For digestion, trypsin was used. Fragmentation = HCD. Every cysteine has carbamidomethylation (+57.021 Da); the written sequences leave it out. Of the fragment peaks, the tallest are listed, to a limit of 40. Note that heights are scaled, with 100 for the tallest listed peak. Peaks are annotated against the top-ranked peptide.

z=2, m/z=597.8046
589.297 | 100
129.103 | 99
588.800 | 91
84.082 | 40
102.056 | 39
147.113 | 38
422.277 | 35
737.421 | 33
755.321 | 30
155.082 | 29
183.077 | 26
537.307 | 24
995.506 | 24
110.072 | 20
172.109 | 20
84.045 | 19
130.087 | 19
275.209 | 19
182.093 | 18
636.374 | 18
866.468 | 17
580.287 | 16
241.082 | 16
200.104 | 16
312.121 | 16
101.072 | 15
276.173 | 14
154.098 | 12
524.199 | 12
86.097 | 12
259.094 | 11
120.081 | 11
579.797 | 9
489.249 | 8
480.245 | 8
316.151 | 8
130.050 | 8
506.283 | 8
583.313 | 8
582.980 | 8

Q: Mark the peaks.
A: 84.045 = E-H2O immonium, 84.082 = K-NH3 immonium, 101.072 = a1+, 102.056 = E immonium, 120.081 = F immonium, 129.103 = y1-H2O+, 130.087 = y1-NH3+, 147.113 = y1+, 172.109 = a2+, 182.093 = b2-H2O+, 183.077 = b2-NH3+, 200.104 = b2+, 241.082 = int EE-H2O, 259.094 = int EE, 275.209 = y2+, 276.173 = int FK, 312.121 = b3-NH3+, 316.151 = int TVD, 422.277 = y3+, 489.249 = y8-H2O++, 537.307 = y4+, 588.800 = parent-H2O++, 589.297 = parent-NH3++, 636.374 = y5+, 737.421 = y6+, 755.321 = b7-H2O+, 866.468 = y7+, 995.506 = y8+

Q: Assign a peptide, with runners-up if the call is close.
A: QAEETVDFKK
Certainty: 0.99

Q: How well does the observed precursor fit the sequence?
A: Theoretical m/z = 597.8037, thus error = +1.5 ppm.

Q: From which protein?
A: Nucleolar MIF4G domain-containing protein 1 (NOM1, Q5C9Z4), residues 345 to 354.

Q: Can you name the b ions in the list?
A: b2.

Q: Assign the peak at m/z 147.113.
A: You are looking at y1+ at m/z 147.113, which corresponds to the last residue (K), charge 1+.